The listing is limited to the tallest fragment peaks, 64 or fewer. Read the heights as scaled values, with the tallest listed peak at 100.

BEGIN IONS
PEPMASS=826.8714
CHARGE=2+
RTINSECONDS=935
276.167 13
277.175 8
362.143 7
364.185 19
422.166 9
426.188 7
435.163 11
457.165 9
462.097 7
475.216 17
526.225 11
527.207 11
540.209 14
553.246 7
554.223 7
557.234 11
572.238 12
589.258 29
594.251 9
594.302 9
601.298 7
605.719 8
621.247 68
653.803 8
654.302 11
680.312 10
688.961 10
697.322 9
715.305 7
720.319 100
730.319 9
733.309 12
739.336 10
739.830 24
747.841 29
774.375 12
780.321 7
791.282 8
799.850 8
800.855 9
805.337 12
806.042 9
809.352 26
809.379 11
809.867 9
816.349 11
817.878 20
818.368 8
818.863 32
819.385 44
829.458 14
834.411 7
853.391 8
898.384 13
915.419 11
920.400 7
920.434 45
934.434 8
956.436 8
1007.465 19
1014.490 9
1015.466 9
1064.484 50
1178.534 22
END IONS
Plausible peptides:
1) SATSQNGSTVVDDDTR: 99%
Calculated monoisotopic mass: 1651.7285 Da | Backbone bonds with an ion: 11 of 15 | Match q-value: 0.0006 | Stretches of unproven order: S1-A2, T15-R16
Peak identities:
* 276.167 = y2
* 475.216 = b5
* 572.238 = b6-NH3
* 589.258 = b6
* 621.247 = y5
* 653.803 = y12++
* 654.302 = y12++ iso1
* 697.322 = y13++
* 715.305 = b8-H2O
* 720.319 = y6
* 733.309 = b8
* 739.336 = y14-NH3++
* 747.841 = y14++
* 816.349 = b9-H2O
* 817.878 = prec-H2O++
* 818.368 = prec-NH3++
* 819.385 = y7
* 915.419 = b10-H2O
* 920.434 = y8
* 1007.465 = y9
* 1014.490 = b11-H2O
* 1015.466 = b11-NH3
* 1064.484 = y10
* 1178.534 = y11

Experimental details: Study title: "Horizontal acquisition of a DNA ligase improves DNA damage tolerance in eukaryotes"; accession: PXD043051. The sample was taken from Adineta vaga. Recorded for this sample: material: whole animal soluble protein extract. Cleavage enzyme: trypsin. Mass spectrometer: timsTOF Pro.